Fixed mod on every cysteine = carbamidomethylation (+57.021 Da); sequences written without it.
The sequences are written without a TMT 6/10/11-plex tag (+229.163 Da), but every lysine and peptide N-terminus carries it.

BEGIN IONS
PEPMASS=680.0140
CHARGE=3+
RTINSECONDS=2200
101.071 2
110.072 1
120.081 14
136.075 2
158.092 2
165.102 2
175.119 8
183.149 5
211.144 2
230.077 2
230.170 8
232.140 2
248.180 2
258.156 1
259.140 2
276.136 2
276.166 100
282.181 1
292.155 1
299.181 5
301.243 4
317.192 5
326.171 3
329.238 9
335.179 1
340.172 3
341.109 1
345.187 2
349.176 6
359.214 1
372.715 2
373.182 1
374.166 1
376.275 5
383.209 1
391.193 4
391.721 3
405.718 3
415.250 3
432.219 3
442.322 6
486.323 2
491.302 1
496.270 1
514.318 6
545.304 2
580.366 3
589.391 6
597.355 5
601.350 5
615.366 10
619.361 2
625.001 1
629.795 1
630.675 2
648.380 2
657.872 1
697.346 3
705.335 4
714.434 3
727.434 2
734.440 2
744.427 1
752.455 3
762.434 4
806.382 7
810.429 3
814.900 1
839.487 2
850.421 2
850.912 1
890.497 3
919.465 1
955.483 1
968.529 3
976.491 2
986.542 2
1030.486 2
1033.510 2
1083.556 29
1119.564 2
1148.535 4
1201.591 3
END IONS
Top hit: ANVTFQN[Deamidated]GGLTCIDAAR (prob. 99%)
Modified residues: deamidation on N7 | Theoretical neutral mass: 2037.0152 Da | Cleavages seen: 14 of 16 | Organism: Oceanidesulfovibrio marinus | Measured neutral mass: 2037.020 Da | Stretches of unproven order: A1-N2
Peak identities:
  101.071 imm(Q)
  120.081 imm(F)
  158.092 y1-NH3
  175.119 y1
  230.077 N[Deamidated]GG internal
  230.170 whole tag
  299.181 y3-H2O
  317.192 y3
  415.250 b2
  432.219 y4
  486.323 a3
  514.318 b3
  545.304 y5
  597.355 b4-H2O
  615.366 b4
  629.795 y12-H2O++
  705.335 y6
  734.440 a5
  744.427 b5-H2O
  762.434 b5
  806.382 y7
  890.497 b6
  919.465 y8
  976.491 y9
  1033.510 y10
  1119.564 b9
  1148.535 y11

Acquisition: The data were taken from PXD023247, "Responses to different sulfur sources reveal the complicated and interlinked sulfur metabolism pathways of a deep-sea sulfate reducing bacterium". Organism of origin: Oceanidesulfovibrio marinus. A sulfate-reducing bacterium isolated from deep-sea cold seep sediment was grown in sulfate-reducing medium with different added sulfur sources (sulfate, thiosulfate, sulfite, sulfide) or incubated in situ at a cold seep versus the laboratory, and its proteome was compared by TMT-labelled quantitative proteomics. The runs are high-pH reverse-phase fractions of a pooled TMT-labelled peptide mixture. Sample details: run type: fraction series; strain: CS1; material: cells. Proteins were subjected to digestion with trypsin. The measurements used Q Exactive Plus as the mass spectrometer and HCD for fragmentation.